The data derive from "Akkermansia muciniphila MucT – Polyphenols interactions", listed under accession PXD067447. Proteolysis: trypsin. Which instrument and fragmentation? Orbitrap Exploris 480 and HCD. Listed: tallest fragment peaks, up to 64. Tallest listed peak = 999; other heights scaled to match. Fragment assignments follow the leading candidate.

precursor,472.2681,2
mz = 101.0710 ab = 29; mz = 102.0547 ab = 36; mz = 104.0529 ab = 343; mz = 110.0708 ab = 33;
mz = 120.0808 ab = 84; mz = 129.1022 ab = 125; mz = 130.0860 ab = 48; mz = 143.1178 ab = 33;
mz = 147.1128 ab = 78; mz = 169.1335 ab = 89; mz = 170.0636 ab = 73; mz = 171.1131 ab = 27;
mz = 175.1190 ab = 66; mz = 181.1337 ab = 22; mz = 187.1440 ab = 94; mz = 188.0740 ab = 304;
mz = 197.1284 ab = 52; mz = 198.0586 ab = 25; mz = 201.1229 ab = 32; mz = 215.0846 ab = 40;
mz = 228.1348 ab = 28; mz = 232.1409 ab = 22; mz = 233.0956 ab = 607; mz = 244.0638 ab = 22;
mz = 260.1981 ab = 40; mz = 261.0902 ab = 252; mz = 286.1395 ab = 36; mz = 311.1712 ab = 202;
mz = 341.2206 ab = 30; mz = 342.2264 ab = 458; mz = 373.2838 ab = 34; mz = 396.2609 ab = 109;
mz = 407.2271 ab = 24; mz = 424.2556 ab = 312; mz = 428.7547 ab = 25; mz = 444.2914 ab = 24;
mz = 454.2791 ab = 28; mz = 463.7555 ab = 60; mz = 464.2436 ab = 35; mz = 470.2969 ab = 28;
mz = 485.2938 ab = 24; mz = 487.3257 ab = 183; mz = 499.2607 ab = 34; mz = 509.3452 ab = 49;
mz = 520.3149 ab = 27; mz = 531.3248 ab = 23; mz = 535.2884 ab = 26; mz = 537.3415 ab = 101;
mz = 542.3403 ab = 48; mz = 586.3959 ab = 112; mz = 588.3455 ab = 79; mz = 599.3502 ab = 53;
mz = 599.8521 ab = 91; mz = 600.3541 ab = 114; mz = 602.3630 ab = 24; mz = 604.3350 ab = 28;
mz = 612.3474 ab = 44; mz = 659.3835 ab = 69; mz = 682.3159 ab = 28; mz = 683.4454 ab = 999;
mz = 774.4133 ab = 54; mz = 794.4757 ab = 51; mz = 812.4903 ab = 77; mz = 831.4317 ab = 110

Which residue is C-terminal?
Residue: lysine (K).

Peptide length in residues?
Residues: 8.

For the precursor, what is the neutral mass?
It comes to 942.522 Da, via (m/z − 1.00728) × 2.

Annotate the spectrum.
E immonium at 102.05 | M immonium at 104.05 | y1-H2O at 129.10 | y1-NH3 at 130.09 | y1 at 147.11 | internal-PV-CO at 169.13 | internal-PV at 197.13 | internal-NL at 228.13 | a2 at 233.10 | y2 at 260.20 | b2 at 261.09 | internal-PVN at 311.17 | internal-NLL at 341.22 | y6++ at 342.23 | y3 at 373.28 | internal-PVNL at 424.26 | parent-NH3++ at 463.76 | y4-NH3 at 470.30 | y4 at 487.33 | internal-PVNLL at 537.34 | y5 at 586.40 | y6 at 683.45 | y7-H2O at 794.48 | y7 at 812.49

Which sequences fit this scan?
MEPVNLLK
Certainty: very strong
Not ruled out: -

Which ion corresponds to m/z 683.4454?
The peak at m/z 683.4454 belongs to y6, i.e. the last 6 residues (PVNLLK), charge 1+.

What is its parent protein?
Thymidylate synthase (Amuc_0494, B2UNW2), residues 1 to 8.